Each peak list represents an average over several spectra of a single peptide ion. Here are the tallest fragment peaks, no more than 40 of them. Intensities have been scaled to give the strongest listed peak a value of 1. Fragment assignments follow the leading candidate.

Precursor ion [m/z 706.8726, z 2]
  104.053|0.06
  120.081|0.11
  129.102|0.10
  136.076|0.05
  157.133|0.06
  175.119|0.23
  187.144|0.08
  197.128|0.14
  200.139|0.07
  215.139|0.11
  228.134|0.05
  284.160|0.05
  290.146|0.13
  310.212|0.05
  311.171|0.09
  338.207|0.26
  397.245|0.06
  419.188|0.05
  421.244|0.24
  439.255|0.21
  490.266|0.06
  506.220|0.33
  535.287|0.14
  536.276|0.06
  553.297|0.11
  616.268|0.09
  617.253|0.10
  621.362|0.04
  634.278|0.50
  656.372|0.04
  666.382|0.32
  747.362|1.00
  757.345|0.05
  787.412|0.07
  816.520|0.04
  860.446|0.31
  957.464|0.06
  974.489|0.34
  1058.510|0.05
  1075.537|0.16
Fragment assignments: y1 at 175.119 | y2 at 290.146 | y3 at 419.188 | y4 at 506.220 | y5 at 634.278 | y6 at 747.362 | y7 at 860.446 | y8 at 974.489 | y9 at 1075.537 | b3 at 338.207 | b4 at 439.255 | b5 at 553.297 | b6 at 666.382 | y5-18 at 616.268 | y5-17 at 617.253 | y8-17 at 957.464 | y9-17 at 1058.510 | b4-18 at 421.244 | b5-18 at 535.287 | b5-17 at 536.276 | a2 at 197.128 | a3 at 310.212 | internal LT-28 at 187.144 | internal NI-28 at 200.139 | internal LT at 215.139 | internal NI at 228.134
Peptide candidates:
  Q[-17.0265]ILTNIIQSEDR, probability 99%
Chemical formula: C60H101N17O22; Calculated monoisotopic mass: 1411.7307 Da; Intensity explained: 85%; Taxon: Escherichia coli

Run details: Taxonomy: Escherichia coli. Peptide fragmentation: HCD.